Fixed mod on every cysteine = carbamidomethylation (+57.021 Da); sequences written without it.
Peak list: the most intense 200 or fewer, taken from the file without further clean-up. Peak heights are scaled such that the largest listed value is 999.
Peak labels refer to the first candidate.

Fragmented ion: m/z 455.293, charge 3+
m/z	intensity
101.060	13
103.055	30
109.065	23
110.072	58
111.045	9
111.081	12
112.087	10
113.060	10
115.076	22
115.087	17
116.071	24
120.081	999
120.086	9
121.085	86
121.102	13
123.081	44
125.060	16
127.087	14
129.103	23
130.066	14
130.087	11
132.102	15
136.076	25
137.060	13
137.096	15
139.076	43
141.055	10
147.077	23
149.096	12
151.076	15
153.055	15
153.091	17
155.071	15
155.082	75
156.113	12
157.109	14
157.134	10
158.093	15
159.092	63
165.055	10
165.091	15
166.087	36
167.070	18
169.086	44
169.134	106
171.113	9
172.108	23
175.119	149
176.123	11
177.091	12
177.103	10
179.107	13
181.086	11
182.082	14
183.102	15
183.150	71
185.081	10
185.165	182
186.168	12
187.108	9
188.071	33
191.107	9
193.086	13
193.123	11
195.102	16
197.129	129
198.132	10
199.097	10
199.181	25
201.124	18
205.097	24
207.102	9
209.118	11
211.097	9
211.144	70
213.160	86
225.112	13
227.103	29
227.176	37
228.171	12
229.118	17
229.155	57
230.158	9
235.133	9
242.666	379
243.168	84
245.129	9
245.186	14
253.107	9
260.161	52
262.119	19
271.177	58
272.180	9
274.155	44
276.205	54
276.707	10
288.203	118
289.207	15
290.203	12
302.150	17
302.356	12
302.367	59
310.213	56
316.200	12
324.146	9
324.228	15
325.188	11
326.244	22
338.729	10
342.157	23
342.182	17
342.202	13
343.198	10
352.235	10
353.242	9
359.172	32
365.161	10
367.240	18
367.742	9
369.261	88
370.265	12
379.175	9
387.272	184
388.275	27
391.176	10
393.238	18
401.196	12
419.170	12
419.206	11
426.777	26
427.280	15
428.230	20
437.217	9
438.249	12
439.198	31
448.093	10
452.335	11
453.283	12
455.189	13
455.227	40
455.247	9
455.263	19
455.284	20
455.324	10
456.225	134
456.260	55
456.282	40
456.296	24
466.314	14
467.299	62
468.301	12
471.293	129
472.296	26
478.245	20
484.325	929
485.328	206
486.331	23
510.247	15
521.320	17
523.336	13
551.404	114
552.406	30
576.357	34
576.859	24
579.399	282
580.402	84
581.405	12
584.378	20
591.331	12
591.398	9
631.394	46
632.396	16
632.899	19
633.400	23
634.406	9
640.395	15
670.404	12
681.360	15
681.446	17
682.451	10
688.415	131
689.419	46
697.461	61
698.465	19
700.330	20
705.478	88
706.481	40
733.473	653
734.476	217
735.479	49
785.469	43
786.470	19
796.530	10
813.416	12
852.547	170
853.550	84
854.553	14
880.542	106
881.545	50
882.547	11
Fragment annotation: 112.09 [imm(R-NH3)] | 120.08 [imm(F)] | 121.09 [imm(F) 13C] | 127.09 [internal PG-CO] | 155.08 [internal PG] | 157.11 [y1-H2O] | 158.09 [y1-NH3] | 169.13 [internal PV-CO] | 175.12 [y1] | 176.12 [y1 13C] | 177.10 [internal GF-CO] | 183.15 [internal PL-CO] | 185.17 [a2] | 186.17 [a2 13C] | 197.13 [internal PV] | 198.13 [internal PV 13C] | 205.10 [internal GF] | 211.14 [internal PL] | 213.16 [b2] | 242.67 [y4++] | 243.17 [y4++ 13C] | 245.13 [internal FP] | 271.18 [y2-NH3] | 272.18 [y2-NH3 13C] | 288.20 [y2] | 289.21 [y2 13C] | 290.20 [b5++] | 302.15 [internal PGF] | 310.21 [internal PVI] | 316.20 [y5++] | 338.73 [b6++] | 352.24 [b3-NH3] | 367.24 [b7++] | 367.74 [b7++ 13C] | 369.26 [b3] | 370.27 [b3 13C] | 387.27 [y3] | 388.28 [y3 13C] | 393.24 [y7++] | 466.31 [b4] | 467.30 [y4-NH3] | 468.30 [y4-NH3 13C] | 484.33 [y4] | 485.33 [y4 13C] | 486.33 [y4 13C2] | 551.40 [a5] | 552.41 [a5 13C] | 576.36 [y10++] | 576.86 [y10++ 13C] | 579.40 [b5] | 580.40 [b5 13C] | 581.41 [b5 13C2] | 631.39 [y5] | 632.40 [y5 13C] | 632.90 [y11++] | 633.40 [y11++ 13C] | 688.42 [y6] | 689.42 [y6 13C] | 705.48 [a7] | 706.48 [a7 13C] | 733.47 [b7] | 734.48 [b7 13C] | 735.48 [b7 13C2] | 785.47 [y7] | 786.47 [y7 13C] | 852.55 [a8] | 853.55 [a8 13C] | 854.55 [a8 13C2] | 880.54 [b8] | 881.55 [b8 13C] | 882.55 [b8 13C2]
Peptide candidates:
1. VIRPLPGFPVIR (99%)
Formula: C66H110N18O13
Intensity explained: 72%
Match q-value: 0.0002
Observed mass: 1362.857 Da
Order not shown by the fragments: none

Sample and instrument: Sample origin: Legionella pneumophila. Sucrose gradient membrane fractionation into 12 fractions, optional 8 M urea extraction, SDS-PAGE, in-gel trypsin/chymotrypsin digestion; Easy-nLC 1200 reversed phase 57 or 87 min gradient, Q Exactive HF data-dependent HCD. Proteins were subjected to digestion with trypsin. MS2 fragmentation method: HCD.